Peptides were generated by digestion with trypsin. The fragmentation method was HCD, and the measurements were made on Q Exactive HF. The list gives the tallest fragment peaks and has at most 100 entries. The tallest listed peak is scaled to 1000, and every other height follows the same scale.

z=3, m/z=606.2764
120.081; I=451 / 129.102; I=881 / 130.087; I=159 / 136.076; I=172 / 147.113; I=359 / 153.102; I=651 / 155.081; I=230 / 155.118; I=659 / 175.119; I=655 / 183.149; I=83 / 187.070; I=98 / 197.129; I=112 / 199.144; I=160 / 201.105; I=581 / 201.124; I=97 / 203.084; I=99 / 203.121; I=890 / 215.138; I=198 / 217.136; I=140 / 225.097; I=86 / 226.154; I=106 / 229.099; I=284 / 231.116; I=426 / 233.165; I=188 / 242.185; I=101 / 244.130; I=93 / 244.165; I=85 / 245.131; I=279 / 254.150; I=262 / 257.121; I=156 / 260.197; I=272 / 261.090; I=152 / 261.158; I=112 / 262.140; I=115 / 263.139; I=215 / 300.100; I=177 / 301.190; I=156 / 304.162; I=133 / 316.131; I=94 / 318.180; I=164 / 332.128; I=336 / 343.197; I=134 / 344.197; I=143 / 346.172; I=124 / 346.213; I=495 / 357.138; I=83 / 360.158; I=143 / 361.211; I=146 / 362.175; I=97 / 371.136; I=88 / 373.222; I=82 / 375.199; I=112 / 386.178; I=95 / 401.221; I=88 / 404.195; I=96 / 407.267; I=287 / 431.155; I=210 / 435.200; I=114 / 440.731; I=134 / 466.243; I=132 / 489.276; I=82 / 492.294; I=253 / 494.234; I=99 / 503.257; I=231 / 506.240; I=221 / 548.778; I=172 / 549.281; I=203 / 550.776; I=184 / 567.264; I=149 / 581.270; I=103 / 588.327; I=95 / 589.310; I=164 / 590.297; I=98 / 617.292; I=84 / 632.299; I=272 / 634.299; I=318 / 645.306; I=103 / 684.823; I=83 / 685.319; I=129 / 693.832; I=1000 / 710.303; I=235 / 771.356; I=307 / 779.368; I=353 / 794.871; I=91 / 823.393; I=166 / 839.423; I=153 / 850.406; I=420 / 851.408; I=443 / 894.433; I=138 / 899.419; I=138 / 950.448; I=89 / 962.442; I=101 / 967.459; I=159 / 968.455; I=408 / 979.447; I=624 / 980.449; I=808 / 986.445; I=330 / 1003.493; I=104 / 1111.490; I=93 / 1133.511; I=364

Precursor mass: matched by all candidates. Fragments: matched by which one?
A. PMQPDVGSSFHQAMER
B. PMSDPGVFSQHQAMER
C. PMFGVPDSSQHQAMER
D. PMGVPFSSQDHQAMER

Option B: PMSDPGVFSQHQAMER. Matching b and y ions: 9 for A, 17 for B, 11 for C and 9 for D.

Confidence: 99%
Interpreted peaks: immonium F at 120.081, y1 at 175.119, a2 at 201.105, b2 at 229.099, int. PGV at 254.150, y2 at 304.162, b3 at 316.131, int. AME at 332.128, int. SDPG at 357.138, y6++ at 386.178, int. PGVF at 401.221, b4 at 431.155, y3 at 435.200, y4 at 506.240, y9++ at 567.264, y5 at 634.299, y11++ at 645.306, y12-H2O++ at 684.823, y12-NH3++ at 685.319, y12++ at 693.832, y6 at 771.356, y14++ at 794.871, y7 at 899.419, y8 at 986.445, y9 at 1133.511